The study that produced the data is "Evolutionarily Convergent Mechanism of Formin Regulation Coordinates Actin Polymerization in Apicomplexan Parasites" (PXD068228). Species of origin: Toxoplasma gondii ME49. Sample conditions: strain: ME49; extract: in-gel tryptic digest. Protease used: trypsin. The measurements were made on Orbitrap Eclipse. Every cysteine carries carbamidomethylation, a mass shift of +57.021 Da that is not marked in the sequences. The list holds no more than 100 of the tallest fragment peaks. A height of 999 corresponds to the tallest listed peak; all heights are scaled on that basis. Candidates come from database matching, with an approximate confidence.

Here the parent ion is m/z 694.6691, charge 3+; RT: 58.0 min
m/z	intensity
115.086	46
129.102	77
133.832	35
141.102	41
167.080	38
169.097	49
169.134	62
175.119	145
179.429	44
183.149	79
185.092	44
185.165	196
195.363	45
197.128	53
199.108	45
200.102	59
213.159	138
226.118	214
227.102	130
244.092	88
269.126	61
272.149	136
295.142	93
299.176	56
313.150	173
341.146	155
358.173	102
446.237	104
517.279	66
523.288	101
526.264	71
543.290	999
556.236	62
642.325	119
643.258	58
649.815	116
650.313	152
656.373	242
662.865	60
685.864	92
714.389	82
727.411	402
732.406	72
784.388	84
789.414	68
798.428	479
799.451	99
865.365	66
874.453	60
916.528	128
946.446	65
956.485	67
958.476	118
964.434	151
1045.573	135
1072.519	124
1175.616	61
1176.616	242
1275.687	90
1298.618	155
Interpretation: SSSPQSPLPENCAALPAAER, highly likely
Elemental formula: C86H140N26O32S | Theoretical neutral mass: 2080.9848 Da | Protein match: Uncharacterized protein (TGME49_265840, S8G7H9) | Position in protein: 307-326 | Protein's organism: Toxoplasma gondii
Peak annotations: 141.10 int PA-28 | 167.08 int SP-18 | 169.10 int PA | 175.12 y1 | 185.09 int SP | 199.11 int PE-28 | 226.12 int PQ | 227.10 int PE | 244.09 b3-18 | 272.15 y5(2+) | 295.14 int SPQ-18 | 313.15 int SPQ | 341.15 b4-18 | 358.17 y3-17 | 446.24 y4 | 523.29 int PQSPL | 526.26 y5-17 | 543.29 y5 | 556.24 b6-18 | 649.82 y12(2+) | 650.31 y12(2+) 13C | 656.37 y6 | 727.41 y7 | 784.39 b8 | 958.48 y9 | 1072.52 y10 | 1298.62 y12